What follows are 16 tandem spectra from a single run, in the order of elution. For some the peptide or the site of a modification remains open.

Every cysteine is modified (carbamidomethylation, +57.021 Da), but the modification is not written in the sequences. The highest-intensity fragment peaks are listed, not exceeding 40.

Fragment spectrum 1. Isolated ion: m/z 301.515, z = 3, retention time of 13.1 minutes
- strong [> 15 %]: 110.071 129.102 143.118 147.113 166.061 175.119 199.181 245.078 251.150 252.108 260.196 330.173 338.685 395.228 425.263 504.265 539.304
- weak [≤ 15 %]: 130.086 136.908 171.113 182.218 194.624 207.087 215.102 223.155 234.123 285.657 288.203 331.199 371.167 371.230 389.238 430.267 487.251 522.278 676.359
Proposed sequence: LLHNHLR (prob. 0.99)
Calculated mass: 901.5246 Da
Cleavages seen: 6 of 6
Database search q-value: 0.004
Peak labels:
  110.071 immonium H
  175.119 y1+
  199.181 a2+
  223.155 internal LH-CO
  251.150 internal LH
  252.108 internal HN
  288.203 y2+
  330.173 y5-NH3++
  338.685 y5++
  395.228 y6++
  425.263 y3+
  522.278 y4-NH3+
  539.304 y4+
  676.359 y5+

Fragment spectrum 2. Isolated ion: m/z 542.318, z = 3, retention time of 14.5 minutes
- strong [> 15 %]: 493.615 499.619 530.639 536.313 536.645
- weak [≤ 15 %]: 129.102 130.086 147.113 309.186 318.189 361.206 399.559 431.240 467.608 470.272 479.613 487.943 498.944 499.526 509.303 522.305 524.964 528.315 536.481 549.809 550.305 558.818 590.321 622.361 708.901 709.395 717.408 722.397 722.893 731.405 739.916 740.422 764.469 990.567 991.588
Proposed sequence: QPRPRPEVRPPPAK (prob. 0.90)
Calculated mass: 1623.9321 Da
Cleavages seen: 5 of 13
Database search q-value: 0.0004
Peak labels:
  129.102 y1-H2O+
  130.086 y1-NH3+
  147.113 y1+
  309.186 b5-H2O++
  318.189 b5++
  431.240 b7++
  509.303 y5+
  536.313 p-H2O+++
  536.645 p-NH3+++
  549.809 b9-H2O++
  550.305 b9-NH3++
  558.818 b9++
  622.361 y11++
  731.405 b13-NH3++
  739.916 b13++
  740.422 y13-NH3++
  764.469 y7+
  990.567 y9+

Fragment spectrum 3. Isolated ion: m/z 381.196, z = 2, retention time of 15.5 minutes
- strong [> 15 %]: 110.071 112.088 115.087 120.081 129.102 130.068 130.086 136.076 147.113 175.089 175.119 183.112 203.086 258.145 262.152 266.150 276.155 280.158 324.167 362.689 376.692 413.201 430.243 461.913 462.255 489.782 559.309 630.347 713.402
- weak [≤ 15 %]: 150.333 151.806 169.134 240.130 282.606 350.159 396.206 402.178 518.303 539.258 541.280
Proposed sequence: MAPSVEK (prob. 0.90)
Calculated mass: 760.3789 Da
Cleavages seen: 5 of 6
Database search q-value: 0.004
Peak labels:
  129.102 y1-H2O+
  130.086 y1-NH3+
  147.113 y1+
  175.089 a2+
  203.086 b2+
  258.145 y2-H2O+
  276.155 y2+
  280.158 y5++
  413.201 internal PSVE
  462.255 y4+
  559.309 y5+
  630.347 y6+

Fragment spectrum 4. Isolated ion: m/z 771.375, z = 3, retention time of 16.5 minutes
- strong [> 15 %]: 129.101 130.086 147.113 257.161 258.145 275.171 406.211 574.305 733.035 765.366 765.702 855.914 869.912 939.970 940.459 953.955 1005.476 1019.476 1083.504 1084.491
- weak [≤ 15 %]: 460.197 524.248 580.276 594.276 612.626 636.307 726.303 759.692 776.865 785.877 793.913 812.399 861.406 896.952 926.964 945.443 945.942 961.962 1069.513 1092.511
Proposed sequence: DMGRHEARPHPQASPAPAMQK (prob. 0.90)
Calculated mass: 2311.1062 Da
Cleavages seen: 8 of 20
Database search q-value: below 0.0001
Species: Mus musculus
Peak labels:
  129.101 y1-H2O+
  130.086 y1-NH3+
  147.113 y1+
  257.161 y2-H2O+
  258.145 y2-NH3+
  275.171 y2+
  406.211 y3+
  460.197 b4+
  574.305 y5+
  594.276 b10++
  726.303 b6+
  733.035 y20+++
  765.366 p-H2O+++
  765.702 p-NH3+++
  776.865 b14-H2O++
  793.913 y15++
  812.399 y8-NH3+
  861.406 b16-NH3++
  869.912 b16++
  926.964 y17++
  945.443 b18-NH3++
  945.942 b18-NH3++ isotope
  953.955 b18++
  1019.476 b19++
  1083.504 b20++

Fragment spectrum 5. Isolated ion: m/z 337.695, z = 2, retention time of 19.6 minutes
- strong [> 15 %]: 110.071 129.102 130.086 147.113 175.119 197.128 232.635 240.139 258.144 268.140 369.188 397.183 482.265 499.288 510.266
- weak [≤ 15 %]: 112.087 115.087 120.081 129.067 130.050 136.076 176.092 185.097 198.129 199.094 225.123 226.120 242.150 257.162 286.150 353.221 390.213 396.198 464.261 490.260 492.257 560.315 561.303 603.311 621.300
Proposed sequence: unassigned

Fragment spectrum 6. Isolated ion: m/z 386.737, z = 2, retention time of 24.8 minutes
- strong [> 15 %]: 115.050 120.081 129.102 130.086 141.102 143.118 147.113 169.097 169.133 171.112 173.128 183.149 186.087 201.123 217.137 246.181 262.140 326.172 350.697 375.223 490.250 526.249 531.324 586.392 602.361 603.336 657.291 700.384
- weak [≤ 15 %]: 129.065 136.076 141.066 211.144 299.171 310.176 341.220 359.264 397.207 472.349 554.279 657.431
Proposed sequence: AVASVLGR (prob. 0.35)
Peak labels:
  143.118 a2+
  171.112 b2+
  531.324 y5+
  602.361 y6+

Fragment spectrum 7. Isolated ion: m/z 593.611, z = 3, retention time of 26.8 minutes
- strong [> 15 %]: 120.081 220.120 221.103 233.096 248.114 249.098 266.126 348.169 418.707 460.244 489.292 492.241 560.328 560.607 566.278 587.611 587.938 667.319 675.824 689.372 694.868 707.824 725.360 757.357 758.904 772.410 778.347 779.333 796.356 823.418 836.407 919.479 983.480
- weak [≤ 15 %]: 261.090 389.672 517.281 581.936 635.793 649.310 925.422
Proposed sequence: QHVGSSAEFM(ox)EAWRK (prob. 0.99)
Calculated mass: 1777.8206 Da
Cleavages seen: 9 of 14
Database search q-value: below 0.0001
Peak labels:
  120.081 immonium F
  248.114 b2-H2O+
  249.098 b2-NH3+
  266.126 b2+
  348.169 b3-NH3+
  418.707 y6++
  460.244 y7-CH4SO++
  489.292 y3+
  492.241 y7++
  560.328 y4+
  587.611 p-H2O+++
  587.938 p-NH3+++
  635.793 y10++
  649.310 b7-H2O+
  667.319 b7+
  675.824 y12-CH4SO++
  689.372 y5+
  707.824 y12++
  725.360 y13-CH4SO++
  757.357 y13++
  772.410 y6-CH4SO+
  778.347 b8-H2O+
  779.333 b8-NH3+
  796.356 b8+
  836.407 y6+
  919.479 y7-CH4SO+
  925.422 b9-H2O+
  983.480 y7+

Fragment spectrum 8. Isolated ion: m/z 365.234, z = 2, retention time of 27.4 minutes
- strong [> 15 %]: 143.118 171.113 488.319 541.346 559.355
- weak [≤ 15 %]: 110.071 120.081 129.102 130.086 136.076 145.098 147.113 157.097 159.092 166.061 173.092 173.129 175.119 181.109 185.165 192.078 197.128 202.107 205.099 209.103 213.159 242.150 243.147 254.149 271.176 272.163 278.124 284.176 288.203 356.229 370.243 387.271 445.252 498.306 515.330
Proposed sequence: GLATVIR (prob. 0.80)
Peak labels:
  143.118 a2+
  145.098 internal AT-CO
  171.113 b2+
  173.092 internal AT
  175.119 y1+
  185.165 internal VI-CO
  213.159 internal VI
  242.150 b3+
  254.149 internal ATV-H2O
  271.176 y2-NH3+
  272.163 internal ATV
  288.203 y2+
  356.229 p-H2O++
  370.243 y3-NH3+
  387.271 y3+
  488.319 y4+
  541.346 y5-H2O+
  559.355 y5+

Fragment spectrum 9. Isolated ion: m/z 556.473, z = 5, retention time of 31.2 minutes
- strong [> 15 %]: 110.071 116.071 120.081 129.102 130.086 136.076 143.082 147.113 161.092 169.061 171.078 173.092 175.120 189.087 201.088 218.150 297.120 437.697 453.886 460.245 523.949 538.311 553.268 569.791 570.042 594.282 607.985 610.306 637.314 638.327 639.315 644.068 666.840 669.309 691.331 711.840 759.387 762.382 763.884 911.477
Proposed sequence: STEGQGPYHPVVGHIGNEDRVSDSIK (prob. 0.90)
Calculated mass: 2777.3369 Da
Cleavages seen: 8 of 25
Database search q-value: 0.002
Species: Mus musculus
Peak labels:
  110.071 immonium H
  129.102 y1-H2O+
  130.086 y1-NH3+
  136.076 immonium Y
  147.113 y1+
  161.092 a2+
  171.078 b2-H2O+
  189.087 b2+
  460.245 y8++
  607.985 y17+++
  610.306 y11++
  666.840 y12++
  759.387 y21+++
  763.884 y14++
  911.477 y17++

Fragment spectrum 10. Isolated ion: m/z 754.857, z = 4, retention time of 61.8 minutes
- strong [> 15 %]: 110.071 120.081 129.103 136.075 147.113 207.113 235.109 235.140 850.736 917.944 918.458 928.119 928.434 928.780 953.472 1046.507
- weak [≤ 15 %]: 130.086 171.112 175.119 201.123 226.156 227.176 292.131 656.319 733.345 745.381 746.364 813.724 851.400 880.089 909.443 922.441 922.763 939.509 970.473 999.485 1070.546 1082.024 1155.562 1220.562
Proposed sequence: SFGSAQEFAWAHDSSEYAIRESNSIVK (prob. 0.90)
Calculated mass: 3015.3999 Da
Cleavages seen: 10 of 26
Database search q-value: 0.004
Peak labels:
  110.071 immonium H
  120.081 immonium F
  129.103 y1-H2O+
  130.086 y1-NH3+
  136.075 immonium Y
  147.113 y1+
  201.123 internal SI
  207.113 a2+
  235.109 b2+
  292.131 b3+
  813.724 y21+++
  880.089 y23+++
  909.443 y16-NH3++
  917.944 y16++
  928.119 y25+++
  953.472 y17++
  1046.507 y18++
  1082.024 y19++
  1155.562 y20++

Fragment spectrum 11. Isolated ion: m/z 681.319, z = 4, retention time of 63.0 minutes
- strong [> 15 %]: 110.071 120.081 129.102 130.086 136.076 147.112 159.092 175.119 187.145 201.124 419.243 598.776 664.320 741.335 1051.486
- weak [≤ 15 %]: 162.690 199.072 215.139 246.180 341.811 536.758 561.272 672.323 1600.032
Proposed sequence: not identified

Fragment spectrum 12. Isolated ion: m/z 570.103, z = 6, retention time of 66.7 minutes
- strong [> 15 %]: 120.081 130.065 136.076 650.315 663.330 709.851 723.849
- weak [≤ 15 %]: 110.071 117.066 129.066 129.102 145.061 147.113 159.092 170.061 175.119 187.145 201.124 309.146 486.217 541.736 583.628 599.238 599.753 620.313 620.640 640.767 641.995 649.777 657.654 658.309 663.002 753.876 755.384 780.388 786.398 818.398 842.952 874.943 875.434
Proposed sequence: HNHDLSSYQDTIQQLENELRGTKWEM(ox)AR (prob. 0.90)
Calculated mass: 3414.6011 Da
Cleavages seen: 7 of 27
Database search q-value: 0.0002
Peak labels:
  110.071 immonium H
  136.076 immonium Y
  159.092 immonium W
  175.119 y1+
  309.146 b5++
  486.217 internal LENE
  541.736 b9++
  583.628 y14+++
  640.767 b11-H2O++
  649.777 b11++
  753.876 y12++
  786.398 y13-CH4SO++
  818.398 y13++
  874.943 y14++

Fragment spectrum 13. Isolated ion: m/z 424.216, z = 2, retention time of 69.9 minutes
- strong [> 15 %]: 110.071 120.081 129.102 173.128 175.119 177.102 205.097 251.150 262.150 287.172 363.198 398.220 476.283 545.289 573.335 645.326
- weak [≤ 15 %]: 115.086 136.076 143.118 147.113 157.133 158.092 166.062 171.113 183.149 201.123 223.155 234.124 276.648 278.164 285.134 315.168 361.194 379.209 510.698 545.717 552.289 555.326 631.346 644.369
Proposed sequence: unassigned

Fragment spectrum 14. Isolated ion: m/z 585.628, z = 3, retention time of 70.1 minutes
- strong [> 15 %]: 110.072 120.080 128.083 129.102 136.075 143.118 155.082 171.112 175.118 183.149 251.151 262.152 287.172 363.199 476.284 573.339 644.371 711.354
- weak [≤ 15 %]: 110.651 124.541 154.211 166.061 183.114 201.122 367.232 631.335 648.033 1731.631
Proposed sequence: unassigned

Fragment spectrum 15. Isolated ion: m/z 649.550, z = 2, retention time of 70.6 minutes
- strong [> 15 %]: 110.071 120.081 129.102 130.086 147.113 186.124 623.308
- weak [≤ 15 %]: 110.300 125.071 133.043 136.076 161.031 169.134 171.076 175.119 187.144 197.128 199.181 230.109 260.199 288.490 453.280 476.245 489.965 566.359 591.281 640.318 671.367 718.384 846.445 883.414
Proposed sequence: none found

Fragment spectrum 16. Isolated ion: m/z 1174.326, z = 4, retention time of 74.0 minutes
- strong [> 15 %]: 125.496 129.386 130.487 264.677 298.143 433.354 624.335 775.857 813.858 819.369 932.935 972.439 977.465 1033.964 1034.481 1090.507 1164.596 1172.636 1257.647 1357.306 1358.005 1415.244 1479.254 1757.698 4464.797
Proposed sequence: not identified

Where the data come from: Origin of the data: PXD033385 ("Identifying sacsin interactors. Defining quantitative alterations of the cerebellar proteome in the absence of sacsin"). Species in the dataset: Homo sapiens and Mus musculus. Sample details: strain: C57BL/6; material: cerebellum; genotype: wild type; extract: whole tissue lysate (8 M urea); method: Orbitrap Exploris 480. The peptides result from digestion with trypsin. The data were collected using HCD fragmentation.